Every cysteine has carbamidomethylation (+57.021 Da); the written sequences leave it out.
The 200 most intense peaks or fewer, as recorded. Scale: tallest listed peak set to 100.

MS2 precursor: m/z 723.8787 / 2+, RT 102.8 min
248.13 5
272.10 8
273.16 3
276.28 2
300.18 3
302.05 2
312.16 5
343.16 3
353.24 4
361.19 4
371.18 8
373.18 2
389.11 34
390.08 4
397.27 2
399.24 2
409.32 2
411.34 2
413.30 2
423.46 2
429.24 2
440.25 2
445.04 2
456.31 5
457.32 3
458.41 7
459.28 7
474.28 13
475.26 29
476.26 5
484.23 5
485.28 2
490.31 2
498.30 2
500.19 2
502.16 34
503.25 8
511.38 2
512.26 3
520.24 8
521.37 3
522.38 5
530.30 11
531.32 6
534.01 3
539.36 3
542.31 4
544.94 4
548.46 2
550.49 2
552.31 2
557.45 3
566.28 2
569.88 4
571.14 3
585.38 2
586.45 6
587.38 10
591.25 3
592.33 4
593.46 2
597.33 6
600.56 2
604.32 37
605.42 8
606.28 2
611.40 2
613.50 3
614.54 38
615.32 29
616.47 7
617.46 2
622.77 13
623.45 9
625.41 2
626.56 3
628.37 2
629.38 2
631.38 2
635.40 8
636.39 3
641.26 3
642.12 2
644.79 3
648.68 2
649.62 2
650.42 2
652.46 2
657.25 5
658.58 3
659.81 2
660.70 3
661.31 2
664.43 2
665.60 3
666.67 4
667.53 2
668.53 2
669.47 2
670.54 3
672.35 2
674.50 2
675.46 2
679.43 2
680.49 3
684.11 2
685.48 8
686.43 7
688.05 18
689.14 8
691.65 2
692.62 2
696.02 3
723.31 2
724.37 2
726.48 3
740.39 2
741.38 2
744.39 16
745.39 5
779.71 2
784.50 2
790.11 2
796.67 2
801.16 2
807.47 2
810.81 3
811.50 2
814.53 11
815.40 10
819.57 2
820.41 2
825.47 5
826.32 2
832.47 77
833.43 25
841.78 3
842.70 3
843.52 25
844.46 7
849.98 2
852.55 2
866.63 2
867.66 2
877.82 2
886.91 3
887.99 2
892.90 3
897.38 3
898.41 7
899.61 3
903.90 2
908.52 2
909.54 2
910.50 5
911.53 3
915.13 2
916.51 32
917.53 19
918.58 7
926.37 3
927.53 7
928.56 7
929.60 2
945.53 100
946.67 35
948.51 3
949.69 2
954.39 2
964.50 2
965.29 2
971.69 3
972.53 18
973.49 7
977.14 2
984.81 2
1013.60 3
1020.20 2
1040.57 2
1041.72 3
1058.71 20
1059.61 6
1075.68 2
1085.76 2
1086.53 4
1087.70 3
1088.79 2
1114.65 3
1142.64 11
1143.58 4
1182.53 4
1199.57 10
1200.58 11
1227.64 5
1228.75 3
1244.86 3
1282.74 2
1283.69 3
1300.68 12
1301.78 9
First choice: SDWILEVENLTK
Reliability: very high, 99%
Other candidates: none found
Modifications: none
Calculated monoisotopic mass: 1445.7402 Da
Cleavages seen: 10 of 11
Assigned peaks:
248.13  y(2)
475.26  y(4)
604.32  y(5)
832.47  y(7)
945.53  y(8)
1058.71  y(9)
530.30  y(9)^2+
622.77  y(10)^2+
389.11  b(3)
502.16  b(4)
615.32  b(5)
744.39  b(6)
843.52  b(7)
972.53  b(8)
1086.53  b(9)
1199.57  b(10)
1300.68  b(11)
685.48  y(6)-18
814.53  y(7)-18
927.53  y(8)-18
1227.64  y(10)-17
371.18  b(3)-18
484.23  b(4)-18
597.33  b(5)-18
825.47  b(7)-18
474.28  a(4)
587.38  a(5)
390.08  b(3) 13C
476.26  y(4) 13C
485.28  b(4)-18 13C
503.25  b(4) 13C
605.42  y(5) 13C
616.47  b(5) 13C
745.39  b(6) 13C
826.32  b(7)-18 13C
833.43  y(7) 13C
844.46  b(7) 13C
946.67  y(8) 13C
973.49  b(8) 13C
1059.61  y(9) 13C
1087.70  b(9) 13C
1228.75  y(10)-17 13C
1301.78  b(11) 13C

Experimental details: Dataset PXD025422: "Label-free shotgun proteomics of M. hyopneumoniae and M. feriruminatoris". Organisms in this study: Mesomycoplasma hyopneumoniae 232 and Mycoplasma feriruminatoris. Sample conditions: strain: 232; material: cells; medium: Hayflick medium without glucose with 0.5% sodium pyruvate; time: 48 h growth. Proteins were digested with trypsin. Fragmentation was carried out by CID, with LTQ Orbitrap Velos as the instrument. Low-resolution MS/MS; allow 0.5 m/z on fragment masses.